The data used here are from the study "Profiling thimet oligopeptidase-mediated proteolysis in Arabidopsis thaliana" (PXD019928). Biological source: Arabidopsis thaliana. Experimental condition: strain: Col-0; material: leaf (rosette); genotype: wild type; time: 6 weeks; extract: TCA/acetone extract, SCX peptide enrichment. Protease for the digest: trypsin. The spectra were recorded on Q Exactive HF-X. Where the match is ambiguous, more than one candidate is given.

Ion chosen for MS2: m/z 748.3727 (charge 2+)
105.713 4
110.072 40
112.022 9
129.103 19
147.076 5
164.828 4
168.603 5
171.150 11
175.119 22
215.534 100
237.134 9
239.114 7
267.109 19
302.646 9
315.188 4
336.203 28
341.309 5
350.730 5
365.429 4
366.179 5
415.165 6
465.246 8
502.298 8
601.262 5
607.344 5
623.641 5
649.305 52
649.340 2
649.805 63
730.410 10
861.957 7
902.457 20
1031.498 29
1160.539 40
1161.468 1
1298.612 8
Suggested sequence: VVHQ(deam)EGDVEIVDR
Estimated probability: 0.99
Formula: C63H102N18O24
Precursor neutral mass: 1494.731 Da
Stretches of unproven order: G6-D7, V8-E9, I10-D12
Fragment matches: {"immonium H": 110.072, "a2": 171.150, "y1": 175.119, "internal VH": 237.134, "internal HQ(deam)-CO": 239.114, "internal HQ(deam)": 267.109, "b3": 336.203, "internal VHQ(deam)": 366.179, "b4": 465.246, "y4": 502.298, "y11++": 649.305, "y11++ isotope": 649.805, "y6": 730.410, "y8": 902.457, "y9": 1031.498, "y10": 1160.539}